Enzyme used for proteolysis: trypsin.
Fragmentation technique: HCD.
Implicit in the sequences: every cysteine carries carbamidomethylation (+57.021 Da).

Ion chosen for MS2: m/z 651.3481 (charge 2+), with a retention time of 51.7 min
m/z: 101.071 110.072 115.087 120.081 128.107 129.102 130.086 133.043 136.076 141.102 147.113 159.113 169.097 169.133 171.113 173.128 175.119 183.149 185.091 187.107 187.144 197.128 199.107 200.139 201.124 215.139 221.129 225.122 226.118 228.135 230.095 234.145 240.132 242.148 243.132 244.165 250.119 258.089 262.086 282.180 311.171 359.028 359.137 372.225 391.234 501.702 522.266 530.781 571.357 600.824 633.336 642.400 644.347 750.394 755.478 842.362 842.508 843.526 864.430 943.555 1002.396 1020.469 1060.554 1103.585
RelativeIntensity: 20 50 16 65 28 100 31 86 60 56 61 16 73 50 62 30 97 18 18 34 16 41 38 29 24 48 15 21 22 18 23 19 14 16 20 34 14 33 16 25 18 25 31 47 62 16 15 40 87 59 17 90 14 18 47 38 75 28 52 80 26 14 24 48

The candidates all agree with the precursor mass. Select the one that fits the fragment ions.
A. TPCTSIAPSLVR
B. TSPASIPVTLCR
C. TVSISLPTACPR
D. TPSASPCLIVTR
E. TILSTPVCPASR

A.

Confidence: 99%
Peak assignments: {"133.043": "imm C(cam)", "171.113": "a2", "175.119": "y1", "199.107": "b2", "282.180": "internal IAP", "359.137": "b3", "571.357": "y5", "600.824": "y11++", "642.400": "y6", "755.478": "y7", "842.508": "y8", "943.555": "y9", "1103.585": "y10"}